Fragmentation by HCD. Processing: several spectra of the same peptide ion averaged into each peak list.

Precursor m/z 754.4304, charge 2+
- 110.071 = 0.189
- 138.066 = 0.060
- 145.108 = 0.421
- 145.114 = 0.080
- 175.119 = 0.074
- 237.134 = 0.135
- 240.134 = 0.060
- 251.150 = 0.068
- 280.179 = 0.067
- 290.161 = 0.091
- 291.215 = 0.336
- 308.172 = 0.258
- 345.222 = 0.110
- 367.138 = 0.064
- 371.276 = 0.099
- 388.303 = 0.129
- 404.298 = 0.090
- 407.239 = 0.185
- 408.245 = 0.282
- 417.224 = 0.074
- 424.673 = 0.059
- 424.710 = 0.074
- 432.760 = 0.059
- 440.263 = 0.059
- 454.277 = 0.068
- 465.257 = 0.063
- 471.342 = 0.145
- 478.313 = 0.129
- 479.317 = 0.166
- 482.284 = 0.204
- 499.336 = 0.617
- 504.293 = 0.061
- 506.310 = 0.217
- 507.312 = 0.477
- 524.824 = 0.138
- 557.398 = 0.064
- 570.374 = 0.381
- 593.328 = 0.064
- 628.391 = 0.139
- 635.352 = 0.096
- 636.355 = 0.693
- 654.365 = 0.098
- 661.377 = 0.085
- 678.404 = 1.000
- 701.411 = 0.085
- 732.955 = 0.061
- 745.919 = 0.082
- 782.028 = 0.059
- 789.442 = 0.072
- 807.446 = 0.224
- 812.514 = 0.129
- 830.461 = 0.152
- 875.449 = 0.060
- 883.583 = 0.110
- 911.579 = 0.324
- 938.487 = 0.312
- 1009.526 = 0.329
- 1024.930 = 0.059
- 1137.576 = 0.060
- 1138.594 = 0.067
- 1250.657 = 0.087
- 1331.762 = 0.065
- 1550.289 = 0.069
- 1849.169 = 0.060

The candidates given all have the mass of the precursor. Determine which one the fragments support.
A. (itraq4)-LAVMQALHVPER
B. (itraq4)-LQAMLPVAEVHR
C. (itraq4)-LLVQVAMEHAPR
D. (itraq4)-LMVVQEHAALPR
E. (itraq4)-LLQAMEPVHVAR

E, namely (itraq4)-LLQAMEPVHVAR.

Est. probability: 99%
Matched peaks:
m/z 175.12: y1
m/z 345.22: y3
m/z 482.28: y4
m/z 678.40: y6
m/z 807.45: y7
m/z 938.49: y8
m/z 1009.53: y9
m/z 1137.58: y10
m/z 1250.66: y11
m/z 371.28: b2
m/z 499.34: b3
m/z 570.37: b4
m/z 701.41: b5
m/z 830.46: b6
m/z 465.26: y4-NH3
m/z 661.38: y6-NH3
m/z 789.44: y7-H2O
m/z 471.34: a3
m/z 745.92: precursor-NH3++
m/z 237.13: int. VH
m/z 308.17: int. HVA
m/z 407.24: int. VHVA
m/z 504.29: int. PVHVA
m/z 110.07: imm(H)
m/z 145.11: intact tag
m/z 1138.59: y10 13C